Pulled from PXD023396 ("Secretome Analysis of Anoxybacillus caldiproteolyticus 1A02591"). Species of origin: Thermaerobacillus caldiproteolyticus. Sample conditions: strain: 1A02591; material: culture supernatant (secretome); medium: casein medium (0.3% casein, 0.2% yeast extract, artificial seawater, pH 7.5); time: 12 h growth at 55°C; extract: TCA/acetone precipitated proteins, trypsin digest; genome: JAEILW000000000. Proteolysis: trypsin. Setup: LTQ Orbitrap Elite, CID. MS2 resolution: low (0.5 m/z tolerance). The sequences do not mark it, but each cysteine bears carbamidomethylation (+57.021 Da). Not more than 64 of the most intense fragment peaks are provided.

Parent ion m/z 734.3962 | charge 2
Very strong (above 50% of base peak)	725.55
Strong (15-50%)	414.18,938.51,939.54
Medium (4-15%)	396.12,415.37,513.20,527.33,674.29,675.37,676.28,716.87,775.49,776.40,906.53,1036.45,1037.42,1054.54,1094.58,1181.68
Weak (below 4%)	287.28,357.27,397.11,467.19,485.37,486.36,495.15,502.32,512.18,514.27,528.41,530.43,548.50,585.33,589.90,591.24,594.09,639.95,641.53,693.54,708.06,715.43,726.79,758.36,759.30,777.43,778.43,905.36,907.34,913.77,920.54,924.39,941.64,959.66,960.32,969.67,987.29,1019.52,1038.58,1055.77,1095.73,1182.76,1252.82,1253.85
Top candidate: QSASGVYTFLPLGK
ID confidence: 99%
Modifications: none
Elemental formula: C68H106N16O20
Share of listed intensity explained: 70%
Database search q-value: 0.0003
Species: Thermaerobacillus caldiproteolyticus
Neutral mass: 1466.778 Da
Peak annotations: {"725.55": "p-H2O++", "938.51": "y8+", "414.18": "y4+ or b5-NH3+", "939.54": "y8+ 13C", "775.49": "y7+", "1037.42": "b10-NH3+", "513.20": "b6-NH3+", "527.33": "y5+", "1054.54": "b10+", "674.29": "y6+", "1094.58": "y10+", "1181.68": "y11+", "1036.45": "b10-H2O+", "676.28": "b7-NH3+", "1019.52": "y9-H2O+", "528.41": "y5+ 13C", "512.18": "b6-H2O+", "1038.58": "b10-NH3+ 13C", "924.39": "b9-NH3+", "1095.73": "y10+ 13C", "591.24": "y11++", "514.27": "b6-NH3+ 13C", "1182.76": "y11+ 13C"}